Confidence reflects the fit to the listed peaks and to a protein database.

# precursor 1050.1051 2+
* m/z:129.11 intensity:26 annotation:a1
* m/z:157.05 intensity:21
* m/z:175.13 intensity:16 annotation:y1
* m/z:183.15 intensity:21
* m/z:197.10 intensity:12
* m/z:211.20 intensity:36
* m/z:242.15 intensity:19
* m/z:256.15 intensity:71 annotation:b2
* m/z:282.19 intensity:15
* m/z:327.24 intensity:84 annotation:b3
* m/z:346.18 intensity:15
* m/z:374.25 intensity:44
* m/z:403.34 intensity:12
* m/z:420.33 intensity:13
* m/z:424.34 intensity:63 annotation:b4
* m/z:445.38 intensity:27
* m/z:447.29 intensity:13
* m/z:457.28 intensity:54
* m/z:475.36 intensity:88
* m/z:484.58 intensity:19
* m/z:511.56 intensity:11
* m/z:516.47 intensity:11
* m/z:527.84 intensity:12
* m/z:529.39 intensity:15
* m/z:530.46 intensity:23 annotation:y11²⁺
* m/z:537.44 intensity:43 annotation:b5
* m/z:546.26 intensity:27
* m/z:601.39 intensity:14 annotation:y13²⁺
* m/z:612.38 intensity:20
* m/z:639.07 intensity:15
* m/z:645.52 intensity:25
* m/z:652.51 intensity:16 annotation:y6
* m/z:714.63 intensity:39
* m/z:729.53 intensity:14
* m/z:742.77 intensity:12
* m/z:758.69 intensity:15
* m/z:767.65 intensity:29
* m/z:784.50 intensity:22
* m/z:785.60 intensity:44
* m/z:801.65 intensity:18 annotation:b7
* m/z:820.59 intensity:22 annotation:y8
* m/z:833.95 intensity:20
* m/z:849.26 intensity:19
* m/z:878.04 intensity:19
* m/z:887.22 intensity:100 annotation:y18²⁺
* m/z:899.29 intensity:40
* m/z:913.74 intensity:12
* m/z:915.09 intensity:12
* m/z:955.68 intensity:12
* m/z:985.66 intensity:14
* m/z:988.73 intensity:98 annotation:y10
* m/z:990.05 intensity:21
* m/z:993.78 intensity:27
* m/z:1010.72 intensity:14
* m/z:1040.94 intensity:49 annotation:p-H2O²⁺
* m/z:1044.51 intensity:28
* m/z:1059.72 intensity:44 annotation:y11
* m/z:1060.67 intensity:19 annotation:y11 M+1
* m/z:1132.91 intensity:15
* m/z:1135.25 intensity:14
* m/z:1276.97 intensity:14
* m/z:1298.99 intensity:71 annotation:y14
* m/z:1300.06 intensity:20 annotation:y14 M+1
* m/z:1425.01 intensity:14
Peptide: [Carbamyl]-IVAPLYTPAAAPAPAPAPLVR 0.90
Modifications: carbamylation on the N-terminus | Backbone bonds with an ion: 11 of 20 | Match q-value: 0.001 | Order taken from the database: I1-V2, Y6-T7, P12-A13, P14-A15, P16-V20

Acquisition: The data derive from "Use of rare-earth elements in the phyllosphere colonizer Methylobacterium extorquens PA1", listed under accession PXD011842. This one is from Methylorubrum extorquens PA1. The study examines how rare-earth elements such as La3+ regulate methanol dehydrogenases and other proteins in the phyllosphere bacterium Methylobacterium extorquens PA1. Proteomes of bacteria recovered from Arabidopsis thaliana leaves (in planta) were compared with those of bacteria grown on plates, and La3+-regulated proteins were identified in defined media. Sample conditions: strain: PA1; material: bacterial cells. Peptides were generated by digestion with trypsin. Data were collected with HCD fragmentation on Orbitrap Fusion. Expect fragment mass errors of up to 0.5 m/z.